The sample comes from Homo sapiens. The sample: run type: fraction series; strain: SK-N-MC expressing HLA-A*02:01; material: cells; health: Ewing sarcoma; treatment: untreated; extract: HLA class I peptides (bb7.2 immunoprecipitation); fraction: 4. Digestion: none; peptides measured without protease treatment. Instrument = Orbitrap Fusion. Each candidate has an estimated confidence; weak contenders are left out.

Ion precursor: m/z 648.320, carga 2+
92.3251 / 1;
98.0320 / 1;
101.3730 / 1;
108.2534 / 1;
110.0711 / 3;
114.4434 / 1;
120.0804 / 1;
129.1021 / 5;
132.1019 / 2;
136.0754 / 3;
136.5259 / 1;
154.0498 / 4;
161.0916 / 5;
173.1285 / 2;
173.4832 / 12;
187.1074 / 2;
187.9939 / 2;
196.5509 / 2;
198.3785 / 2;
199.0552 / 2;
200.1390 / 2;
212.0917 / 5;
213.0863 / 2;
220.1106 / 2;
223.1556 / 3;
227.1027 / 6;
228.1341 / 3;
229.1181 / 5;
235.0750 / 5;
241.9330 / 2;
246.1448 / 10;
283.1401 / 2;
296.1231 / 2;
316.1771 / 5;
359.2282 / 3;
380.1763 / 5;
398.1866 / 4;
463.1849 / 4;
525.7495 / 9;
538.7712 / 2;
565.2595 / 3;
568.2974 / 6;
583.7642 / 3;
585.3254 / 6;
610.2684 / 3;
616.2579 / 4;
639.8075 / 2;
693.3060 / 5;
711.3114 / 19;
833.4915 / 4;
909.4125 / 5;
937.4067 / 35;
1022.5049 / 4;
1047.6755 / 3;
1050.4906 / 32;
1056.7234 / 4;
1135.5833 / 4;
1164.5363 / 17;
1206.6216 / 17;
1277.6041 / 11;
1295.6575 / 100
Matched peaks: 110.0711 = imm. H | 132.1019 = y1 | 213.0863 = int. PD | 223.1556 = a2 | 227.1027 = int. PE | 228.1341 = y2-H2O | 229.1181 = y2-NH3 | 246.1448 = y2 | 359.2282 = y3 | 380.1763 = b3-H2O | 398.1866 = b3 | 525.7495 = b9++ | 568.2974 = y5-NH3 | 585.3254 = y5 | 610.2684 = b5 | 639.8075 = parent-NH3++ | 693.3060 = b6-H2O | 711.3114 = b6 | 909.4125 = a8 | 937.4067 = b8 | 1050.4906 = b9 | 1164.5363 = b10
Hits:
1. HIM(+15.99)PDTPEINL (99%)
Elemental formula: C56H90N14O19S; Theoretical neutral mass: 1294.6227 Da; Explained intensity: 44%; Backbone bonds with an ion: 6 of 10; From protein: Nebulin (NEB, P20929); Location: 5651-5661